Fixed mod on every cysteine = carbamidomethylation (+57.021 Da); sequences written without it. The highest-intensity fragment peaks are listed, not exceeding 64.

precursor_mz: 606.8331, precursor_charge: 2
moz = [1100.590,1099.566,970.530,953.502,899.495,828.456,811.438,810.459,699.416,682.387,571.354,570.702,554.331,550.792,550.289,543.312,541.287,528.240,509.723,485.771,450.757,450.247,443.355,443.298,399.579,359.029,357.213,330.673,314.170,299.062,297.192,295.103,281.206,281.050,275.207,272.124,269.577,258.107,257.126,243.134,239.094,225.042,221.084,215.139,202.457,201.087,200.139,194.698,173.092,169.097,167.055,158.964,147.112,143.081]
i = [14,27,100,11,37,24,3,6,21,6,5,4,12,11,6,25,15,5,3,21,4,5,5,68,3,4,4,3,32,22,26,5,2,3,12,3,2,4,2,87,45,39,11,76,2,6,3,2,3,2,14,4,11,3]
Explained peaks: 147.11 (y1), 275.21 (y2), 443.30 (y4), 571.35 (y5), 699.42 (y6), 828.46 (y7), 899.50 (y8), 450.25 (y8^2+), 970.53 (y9), 485.77 (y9^2+), 1099.57 (y10), 550.29 (y10^2+), 243.13 (b2), 314.17 (b3), 554.33 (y5-17), 682.39 (y6-17), 953.50 (y9-17), 541.29 (y10-18^2+), 215.14 (a2), 143.08 (int. AA), 169.10 (int. PA), 173.09 (int. EA-28), 200.14 (int. AK), 201.09 (int. EA), 257.13 (int. QQ), 258.11 (int. EQ), 272.12 (int. EAA), 297.19 (int. PAK)
Possible identities:
1. IEAAEQQPAKK: very strong, 99%
PTMs: none; Theoretical neutral mass: 1211.6510 Da; Share of listed intensity explained: 72%; Bonds covered: 9 of 10; From protein: ATP synthase epsilon chain (atpC, Q6MGM8); Protein's organism: Bdellovibrio bacteriovorus; Observed mass: 1211.652 Da; Order taken from the database: P8-A9

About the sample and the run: The sample: organism: Bdellovibrio bacteriovorus; material: cells; extract: whole cell extract; method: Q Exactive, HCD, 120 min gradient. Enzyme: trypsin. Fragmentation by HCD.